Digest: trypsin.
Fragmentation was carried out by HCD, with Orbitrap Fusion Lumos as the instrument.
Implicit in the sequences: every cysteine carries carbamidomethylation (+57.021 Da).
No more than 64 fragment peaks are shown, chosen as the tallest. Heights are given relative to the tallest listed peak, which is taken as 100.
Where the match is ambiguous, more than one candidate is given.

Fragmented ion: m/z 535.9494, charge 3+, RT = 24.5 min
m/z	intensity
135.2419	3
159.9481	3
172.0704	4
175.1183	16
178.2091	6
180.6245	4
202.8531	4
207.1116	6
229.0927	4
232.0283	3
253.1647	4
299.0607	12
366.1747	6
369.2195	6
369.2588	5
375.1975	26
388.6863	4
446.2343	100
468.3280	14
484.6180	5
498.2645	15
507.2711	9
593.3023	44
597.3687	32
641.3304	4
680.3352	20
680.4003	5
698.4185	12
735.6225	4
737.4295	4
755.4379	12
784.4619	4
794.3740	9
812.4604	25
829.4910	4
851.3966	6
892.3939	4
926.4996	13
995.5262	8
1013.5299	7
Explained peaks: int(GN) 172.0704; y1 175.1183; int(GGN) 229.0927; b2-NH3 253.1647; b7-H2O²⁺ 369.2195; b3 369.2588; y3 375.1975; y7-H2O²⁺ 388.6863; y4 446.2343; b4 468.3280; b10-H2O²⁺ 498.2645; b10²⁺ 507.2711; y5 593.3023; b5 597.3687; y6 680.3352; b6-H2O 680.4003; b6 698.4185; b7-H2O 737.4295; b7 755.4379; a8 784.4619; y7 794.3740; b8 812.4604; y8 851.3966; b9 926.4996; b10-H2O 995.5262; b10 1013.5299
Best candidate: LRVVETGGNSFAAER
Conf.: near certain
Lower-ranked matches: none
Modifications: none; Calculated mass: 1604.8271 Da; Precursor error: -0.4 ppm; Cleavages seen: 11 of 14; Neutral mass: 1604.826 Da